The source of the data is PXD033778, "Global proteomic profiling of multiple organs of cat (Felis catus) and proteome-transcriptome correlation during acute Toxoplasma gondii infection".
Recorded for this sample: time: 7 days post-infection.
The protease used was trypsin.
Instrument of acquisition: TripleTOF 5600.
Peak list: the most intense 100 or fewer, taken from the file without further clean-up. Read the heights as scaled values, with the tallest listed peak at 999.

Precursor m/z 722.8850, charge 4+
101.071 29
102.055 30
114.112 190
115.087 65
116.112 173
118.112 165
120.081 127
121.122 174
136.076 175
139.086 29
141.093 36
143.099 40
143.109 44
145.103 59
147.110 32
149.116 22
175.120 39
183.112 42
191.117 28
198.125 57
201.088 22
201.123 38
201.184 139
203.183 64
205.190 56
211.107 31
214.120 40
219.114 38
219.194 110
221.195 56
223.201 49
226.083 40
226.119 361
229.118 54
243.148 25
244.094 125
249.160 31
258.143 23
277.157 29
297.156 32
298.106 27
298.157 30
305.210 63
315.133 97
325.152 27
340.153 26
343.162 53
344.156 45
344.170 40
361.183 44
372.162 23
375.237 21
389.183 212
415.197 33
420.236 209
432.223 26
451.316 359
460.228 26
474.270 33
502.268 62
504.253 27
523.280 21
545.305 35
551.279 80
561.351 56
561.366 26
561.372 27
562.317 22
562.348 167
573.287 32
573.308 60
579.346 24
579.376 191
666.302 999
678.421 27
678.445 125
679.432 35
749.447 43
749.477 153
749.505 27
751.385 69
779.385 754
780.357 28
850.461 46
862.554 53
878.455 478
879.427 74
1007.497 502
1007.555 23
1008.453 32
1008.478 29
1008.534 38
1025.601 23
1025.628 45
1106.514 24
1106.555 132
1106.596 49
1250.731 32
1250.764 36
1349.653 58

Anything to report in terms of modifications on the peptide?
Yes, list an iTRAQ 8-plex tag on the N-terminus and an iTRAQ 8-plex tag on K20.

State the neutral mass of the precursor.
2887.511 Da, i.e. (m/z − 1.00728) × 4.

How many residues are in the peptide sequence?
20 residues in total.

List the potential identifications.
[+304.2054]-DMDLVEVNEAFAPQYLAVQK[+304.2054] [0.99]

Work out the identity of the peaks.
451.316 (y1 +K[+304.2054]); 579.376 (y2 +Q); 678.445 (y3 +V); 749.477 (y4 +A); 375.237 (y4(2+)); 862.554 (y5 +L); 1025.628 (y6 +Y); 1250.731 (y8 +PQ); 420.236 (b1 +[+304.2054]-D); 551.279 (b2 +M); 666.302 (b3 +D); 779.385 (b4 +L); 878.455 (b5 +V); 1007.497 (b6 +E); 1106.555 (b7 +V); 1349.653 (b9 +NE); 561.366 (y2-H2O); 562.348 (y2-NH3); 523.280 (a2); 850.461 (a5); 191.117 (int AF-CO); 198.125 (int PQ-CO); 201.088 (int EA); 201.123 (int DL-CO); 219.114 (int AF); 226.083 (int NE-H2O); 226.119 (int PQ); 229.118 (int DL); 244.094 (int NE); 297.156 (int APQ); 325.152 (int EVN-H2O); 343.162 (int EVN); 389.183 (int PQY); 101.071 (imm(Q)); 102.055 (imm(E)); 136.076 (imm(Y)); 305.210 (cleaved tag); 114.112 (reporter); 116.112 (reporter); 118.112 (reporter); 121.122 (reporter)

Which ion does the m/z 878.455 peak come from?
That peak, m/z 878.455, is b5: the first 5 residues (DMDLV), charge 1+.

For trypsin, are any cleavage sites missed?
Missed cleavages: none.